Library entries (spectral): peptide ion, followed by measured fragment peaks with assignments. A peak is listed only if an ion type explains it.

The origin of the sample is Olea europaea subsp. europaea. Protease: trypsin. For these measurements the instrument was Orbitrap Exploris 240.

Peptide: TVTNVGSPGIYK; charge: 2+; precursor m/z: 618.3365
173.1285[1.00] [a2]
201.1241[0.42] [b2]
129.1023[0.42] [y1-H2O]
721.3922[0.35] [y7]
577.3347[0.32] [y5]
1035.5443[0.30] [y10]
147.1121[0.29] [y1]
820.4600[0.27] [y8]
136.0757[0.24] [immonium Y]
515.2837[0.20] [b5]
934.4979[0.14] [y9]
Certainty: high, 99%

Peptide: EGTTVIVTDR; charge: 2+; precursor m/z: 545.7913
603.3480[1.00] [y5]
490.2628[0.46] [y4]
702.4080[0.46] [y6]
175.1192[0.46] [y1]
803.4661[0.20] [y7]
187.0706[0.14] [b2]
Certainty: high, 99%